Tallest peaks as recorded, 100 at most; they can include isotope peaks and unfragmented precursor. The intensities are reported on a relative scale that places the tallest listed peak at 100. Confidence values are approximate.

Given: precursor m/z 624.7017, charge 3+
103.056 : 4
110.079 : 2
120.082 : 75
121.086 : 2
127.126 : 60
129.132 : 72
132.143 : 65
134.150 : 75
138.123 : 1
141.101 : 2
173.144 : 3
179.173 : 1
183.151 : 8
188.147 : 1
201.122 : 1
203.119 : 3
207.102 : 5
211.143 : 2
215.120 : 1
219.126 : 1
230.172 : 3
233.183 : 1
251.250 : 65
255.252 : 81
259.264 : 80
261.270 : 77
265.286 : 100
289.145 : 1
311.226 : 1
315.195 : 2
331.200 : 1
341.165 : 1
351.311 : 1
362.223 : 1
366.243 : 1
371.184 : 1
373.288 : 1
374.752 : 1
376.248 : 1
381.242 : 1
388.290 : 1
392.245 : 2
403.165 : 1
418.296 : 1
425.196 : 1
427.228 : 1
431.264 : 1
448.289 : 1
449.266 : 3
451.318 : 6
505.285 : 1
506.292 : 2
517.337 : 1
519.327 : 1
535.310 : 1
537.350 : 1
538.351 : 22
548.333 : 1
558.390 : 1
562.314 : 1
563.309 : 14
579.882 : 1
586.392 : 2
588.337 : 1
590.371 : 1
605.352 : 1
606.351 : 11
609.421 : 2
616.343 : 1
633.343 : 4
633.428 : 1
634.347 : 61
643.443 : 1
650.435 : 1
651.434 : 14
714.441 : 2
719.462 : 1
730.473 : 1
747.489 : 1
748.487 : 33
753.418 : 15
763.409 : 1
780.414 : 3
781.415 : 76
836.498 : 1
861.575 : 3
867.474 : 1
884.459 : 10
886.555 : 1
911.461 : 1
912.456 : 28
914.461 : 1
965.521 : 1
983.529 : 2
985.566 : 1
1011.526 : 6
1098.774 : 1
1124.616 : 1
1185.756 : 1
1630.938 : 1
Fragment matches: 120.082 -> F immonium, 121.086 -> F immonium isotope, 127.126 -> reporter ion, 129.132 -> reporter ion, 132.143 -> reporter ion, 134.150 -> reporter ion, 201.122 -> LS internal, 211.143 -> LP internal, 374.752 -> y4++, 392.245 -> b1, 449.266 -> b2, 451.318 -> y1, 506.292 -> b3, 538.351 -> y2, 563.309 -> b4, 606.351 -> a5, 616.343 -> b5-H2O, 633.428 -> y3-H2O, 634.347 -> b5, 651.434 -> y3, 730.473 -> y4-H2O, 748.487 -> y4, 753.418 -> a6, 763.409 -> b6-H2O, 781.415 -> b6, 861.575 -> y5, 884.459 -> a7, 912.456 -> b7, 983.529 -> a8, 1011.526 -> b8, 1124.616 -> b9
Best hit: [TMTpro]-SGGGAFMVLPLSK[TMTpro]
Confidence in the match: 99%
Modified residues: a TMTpro tag on the N-terminus and a TMTpro tag on K13; Molecular formula: C73[13C]14H144N16[15N]4O22S; Precursor mass error: -0.2 ppm; Backbone bonds with an ion: 12 of 12; From protein: Coronin (Coro1b, G3I3Z5); Taxon: Cricetulus griseus; Cleavage: one end was not made by the enzyme; Order not fixed by the main ion series: none

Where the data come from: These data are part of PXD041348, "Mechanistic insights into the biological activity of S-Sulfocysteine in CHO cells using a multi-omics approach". The origin of the sample is Cricetulus griseus. Conditions of this sample: run type: fraction series; strain: CHO-K1 GS; material: cells; extract: tryptic peptides, high pH reversed-phase fraction; fraction: fraction 4. Protease: trypsin. Data were collected on timsTOF Pro.